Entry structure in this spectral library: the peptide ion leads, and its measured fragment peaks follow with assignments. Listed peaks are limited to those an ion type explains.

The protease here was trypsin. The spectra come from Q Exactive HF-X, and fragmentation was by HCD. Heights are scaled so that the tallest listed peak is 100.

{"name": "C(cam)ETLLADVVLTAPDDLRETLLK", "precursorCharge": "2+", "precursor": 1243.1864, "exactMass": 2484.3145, "msms": {"147.114": [18, "y1"],"391.134": [28, "b3"],"486.206": [31, "b4-H2O"],"504.215": [44, "b4"],"617.310": [33, "b5"],"688.338": [26, "b6"],"803.367": [45, "b7"],"872.569": [27, "y7"],"902.439": [30, "b8"],"987.593": [27, "y8"],"1001.507": [38, "b9"],"1199.668": [100, "y10"],"1234.646": [46, "precursor-NH3++"],"1270.703": [57, "y11"],"1371.752": [48, "y12"],"1372.745": [49, "y12 isotope"],"1484.837": [60, "y13"],"1583.889": [44, "y14"],"1682.968": [31, "y15"]}}
ID confidence: very high, 99%

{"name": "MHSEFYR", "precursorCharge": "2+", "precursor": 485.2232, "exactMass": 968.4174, "msms": {"102.057": [6, "Imm-E"],"104.055": [20, "Imm-M"],"110.073": [43, "Imm-H"],"120.083": [8, "Imm-F"],"136.078": [16, "Imm-Y"],"158.095": [6, "y1-NH3"],"175.122": [26, "y1"],"241.115": [17, "a2"],"269.110": [71, "b2"],"321.160": [6, "y2-NH3"],"410.697": [23, "y6-H2O++"],"419.702": [57, "y6++"],"476.213": [11, "precursor-H2O++"],"614.301": [14, "y4"],"683.323": [6, "y5-H2O"],"701.335": [100, "y5"],"838.395": [18, "y6"]}}
ID confidence: very high, 98%

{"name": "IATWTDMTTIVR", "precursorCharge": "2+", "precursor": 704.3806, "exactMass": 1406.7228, "msms": {"157.136": [33, "a2"],"159.094": [42, "Imm-W"],"175.122": [21, "y1"],"185.131": [54, "b2"],"286.180": [28, "b3"],"589.377": [19, "y5"],"603.313": [19, "y10-H2O++"],"720.420": [25, "y6"],"835.446": [47, "y7"],"936.494": [100, "y8"],"1122.577": [36, "y9"],"1223.627": [22, "y10"]}}
ID confidence: very high, 99%